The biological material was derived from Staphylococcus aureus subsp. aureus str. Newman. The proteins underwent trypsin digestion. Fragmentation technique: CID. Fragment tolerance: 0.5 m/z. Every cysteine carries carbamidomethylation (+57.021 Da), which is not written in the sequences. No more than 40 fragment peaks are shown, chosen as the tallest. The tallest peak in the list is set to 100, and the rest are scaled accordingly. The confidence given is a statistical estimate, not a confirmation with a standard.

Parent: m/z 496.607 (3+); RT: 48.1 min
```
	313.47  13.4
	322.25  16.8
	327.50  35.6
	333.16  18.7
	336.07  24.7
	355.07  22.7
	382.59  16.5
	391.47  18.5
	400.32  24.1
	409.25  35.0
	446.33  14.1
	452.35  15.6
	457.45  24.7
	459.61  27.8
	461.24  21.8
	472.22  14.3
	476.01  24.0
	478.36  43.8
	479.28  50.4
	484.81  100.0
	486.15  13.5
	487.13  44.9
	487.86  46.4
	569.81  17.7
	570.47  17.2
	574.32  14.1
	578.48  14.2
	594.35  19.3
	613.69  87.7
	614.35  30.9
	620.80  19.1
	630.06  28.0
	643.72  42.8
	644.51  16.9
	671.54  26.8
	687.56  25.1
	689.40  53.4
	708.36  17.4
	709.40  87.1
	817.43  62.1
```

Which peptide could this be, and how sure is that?
TKLNLTQDQLGEK
Posterior probability: 99%

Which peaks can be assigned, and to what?
817.43 is y7 | 689.40 is y6 | 409.25 is y7 2+ | 630.06 is y11 2+ | 671.54 is b6 or b12 2+ | 457.45 is b4 | 400.32 is b7 2+ or y7-H2O 2+ | 333.16 is y3 | 391.47 is b7-H2O 2+ | 570.47 is b5 | 578.48 is b10 2+ | 574.32 is y5 | 446.33 is y4